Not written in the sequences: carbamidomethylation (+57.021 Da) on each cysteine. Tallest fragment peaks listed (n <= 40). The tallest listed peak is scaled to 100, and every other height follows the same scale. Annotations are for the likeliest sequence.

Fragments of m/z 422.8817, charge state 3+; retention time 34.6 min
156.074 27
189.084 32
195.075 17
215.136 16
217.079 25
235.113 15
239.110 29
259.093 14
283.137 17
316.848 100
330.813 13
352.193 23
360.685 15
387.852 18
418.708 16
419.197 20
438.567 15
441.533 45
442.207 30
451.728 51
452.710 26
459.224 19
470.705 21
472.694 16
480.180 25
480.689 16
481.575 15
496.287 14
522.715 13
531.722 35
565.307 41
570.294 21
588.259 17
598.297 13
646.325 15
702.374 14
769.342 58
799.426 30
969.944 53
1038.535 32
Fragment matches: 565.307 [y4], 702.374 [y5 +H], 799.426 [y6 +P], 598.297 [y10²⁺], 283.137 [b3 +ANP]
Ranked matches:
* ANPANPHYVQR (prob. 90%)
Explained intensity: 11%
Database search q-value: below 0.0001
Taxon: Cuniculiplasma divulgatum

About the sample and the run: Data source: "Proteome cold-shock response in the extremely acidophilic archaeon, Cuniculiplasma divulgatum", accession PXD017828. Sampled organism(s): Cuniculiplasma divulgatum. Conditions of this sample: strain: S5 (JCM 30642T); material: cells; medium: modified DSMZ medium 88. Protease for the digest: trypsin.